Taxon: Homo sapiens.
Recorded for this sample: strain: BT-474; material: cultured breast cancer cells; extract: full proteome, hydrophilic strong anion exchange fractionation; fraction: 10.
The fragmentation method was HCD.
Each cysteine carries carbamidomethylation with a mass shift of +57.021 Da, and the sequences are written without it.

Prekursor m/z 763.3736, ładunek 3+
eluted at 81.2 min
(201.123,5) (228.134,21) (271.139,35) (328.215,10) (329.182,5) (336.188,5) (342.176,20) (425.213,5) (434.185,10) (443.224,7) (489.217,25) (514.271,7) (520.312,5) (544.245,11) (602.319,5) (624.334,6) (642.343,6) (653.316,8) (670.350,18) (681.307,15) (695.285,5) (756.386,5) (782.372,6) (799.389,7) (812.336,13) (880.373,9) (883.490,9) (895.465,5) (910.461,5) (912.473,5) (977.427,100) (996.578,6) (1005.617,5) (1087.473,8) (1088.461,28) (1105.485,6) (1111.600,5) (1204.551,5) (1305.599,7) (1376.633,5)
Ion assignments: 201.123 = int. TV, 228.134 = int. NI, 271.139 = b2, 329.182 = int. TNI, 342.176 = b3, 425.213 = b4-H2O, 434.185 = y3, 443.224 = b4, 489.217 = y8 2+, 670.350 = b6, 681.307 = int. PGQNFH, 782.372 = b7-NH3, 799.389 = b7, 880.373 = y7, 912.473 = b8, 977.427 = y8, 1088.461 = y9-NH3, 1105.485 = y9, 1204.551 = y10, 1305.599 = y11, 1376.633 = y12
Sequence: (+43.01)-LNATNIELATVQPGQNFHMF 99%
Mods: carbamylation on the N-terminus
Elemental formula: C101H154N28O31S
Precursor error: -2.9 ppm
Share of listed intensity explained: 73%
Cleavages seen: 12 of 19
From protein: Proteasome subunit alpha type-5 (PSMA5, P28066)
Taxon: Homo sapiens